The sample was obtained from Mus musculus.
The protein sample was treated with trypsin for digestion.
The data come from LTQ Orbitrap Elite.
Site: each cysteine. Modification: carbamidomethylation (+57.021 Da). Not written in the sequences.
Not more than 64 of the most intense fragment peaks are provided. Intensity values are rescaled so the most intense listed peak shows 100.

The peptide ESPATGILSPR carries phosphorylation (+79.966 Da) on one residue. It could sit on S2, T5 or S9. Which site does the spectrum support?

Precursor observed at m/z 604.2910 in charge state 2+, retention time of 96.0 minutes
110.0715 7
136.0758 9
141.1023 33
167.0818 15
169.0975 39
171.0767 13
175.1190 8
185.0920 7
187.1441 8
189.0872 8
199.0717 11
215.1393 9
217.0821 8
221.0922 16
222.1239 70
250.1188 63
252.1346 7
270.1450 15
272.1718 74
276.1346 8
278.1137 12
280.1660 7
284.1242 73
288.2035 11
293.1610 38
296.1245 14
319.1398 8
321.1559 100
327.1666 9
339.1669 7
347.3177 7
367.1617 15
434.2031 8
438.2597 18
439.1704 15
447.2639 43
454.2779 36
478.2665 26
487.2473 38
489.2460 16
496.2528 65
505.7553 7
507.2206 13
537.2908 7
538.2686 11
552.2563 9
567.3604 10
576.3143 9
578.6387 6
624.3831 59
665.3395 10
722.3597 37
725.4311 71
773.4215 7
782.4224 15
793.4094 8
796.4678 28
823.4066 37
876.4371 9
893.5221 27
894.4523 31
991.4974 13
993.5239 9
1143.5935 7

So it is S9: ESPATGILS(ph)PR. The modification must be on S9, not on T5, to fit y3 at 439.1704, y5 at 665.3395 and y6 at 722.3597. A fit to y9²⁺ at 496.2528, y6 at 722.3597 and y7 at 823.4066 is obtained with S9 and not with S2.

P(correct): 99%
Assigned peaks:
175.1190 y1
272.1718 y2
439.1704 y3
552.2563 y4
665.3395 y5
722.3597 y6
823.4066 y7
894.4523 y8
991.4974 y9
496.2528 y9²⁺
217.0821 b2
454.2779 y4-H3PO4
567.3604 y5-H3PO4
624.3831 y6-H3PO4
725.4311 y7-H3PO4
796.4678 y8-H3PO4
876.4371 y8-H2O
893.5221 y9-H3PO4
447.2639 y9-H3PO4²⁺
487.2473 y9-H2O²⁺
199.0717 b2-H2O
296.1245 b3-H2O
367.1617 b4-H2O
189.0872 a2
141.1023 int PA-CO
167.0818 int SP-H2O
169.0975 int PA
185.0920 int SP
252.1346 int PAT-H2O
270.1450 int PAT
327.1666 int PATG